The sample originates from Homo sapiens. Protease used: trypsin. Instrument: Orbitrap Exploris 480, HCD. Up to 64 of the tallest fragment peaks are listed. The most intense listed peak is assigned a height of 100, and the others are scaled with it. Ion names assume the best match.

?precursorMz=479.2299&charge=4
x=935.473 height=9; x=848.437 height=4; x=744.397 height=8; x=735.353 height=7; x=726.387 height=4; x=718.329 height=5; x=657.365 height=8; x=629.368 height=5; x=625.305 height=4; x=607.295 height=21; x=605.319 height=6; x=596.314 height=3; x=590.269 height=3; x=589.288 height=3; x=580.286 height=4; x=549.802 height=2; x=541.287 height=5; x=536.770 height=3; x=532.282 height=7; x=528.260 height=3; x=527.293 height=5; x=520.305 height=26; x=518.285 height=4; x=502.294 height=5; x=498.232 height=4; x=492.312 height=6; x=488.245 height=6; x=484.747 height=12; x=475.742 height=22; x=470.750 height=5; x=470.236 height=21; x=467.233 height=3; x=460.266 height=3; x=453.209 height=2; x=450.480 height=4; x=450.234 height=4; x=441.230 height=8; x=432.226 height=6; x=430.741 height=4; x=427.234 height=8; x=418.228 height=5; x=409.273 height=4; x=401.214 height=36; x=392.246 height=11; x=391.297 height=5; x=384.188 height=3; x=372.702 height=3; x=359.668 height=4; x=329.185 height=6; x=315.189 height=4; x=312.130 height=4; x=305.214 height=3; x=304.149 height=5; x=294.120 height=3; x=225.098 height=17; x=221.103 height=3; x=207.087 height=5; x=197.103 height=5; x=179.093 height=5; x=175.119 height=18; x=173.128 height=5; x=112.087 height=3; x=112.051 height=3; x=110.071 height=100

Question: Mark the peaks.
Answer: imm(H) 110.071; imm(R-NH3) 112.087; y1 175.119; HS-CO internal 197.103; HS-H2O internal 207.087; HS internal 225.098; SHS-H2O internal 294.120; y5-H3PO4 2+ 304.149; intact tag 305.214; SHS internal 312.130; b3 2+ 329.185; b4 2+ 372.702; y3-NH3 384.188; b1 392.246; y3 401.214; b5-H2O 2+ 432.226; b5 2+ 441.230; y4-H3PO4 470.236; b6-H2O 2+ 475.742; b6 2+ 484.747; a2 492.312; b2-H2O 502.294; b2 520.305; b7-H2O 2+ 532.282; y9-H3PO4 2+ 536.770; b7 2+ 541.287; y10-H3PO4 2+ 580.286; b8-H2O 2+ 596.314; b8 2+ 605.319; y5-H3PO4 607.295; a3 629.368; b3 657.365; b4-H2O 726.387; y6-H3PO4 735.353; b4 744.397; y7-H3PO4 848.437; y8-H3PO4 935.473

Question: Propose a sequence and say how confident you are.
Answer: (+304.21)-SQHSHSIQHS(+79.97)PER (98%)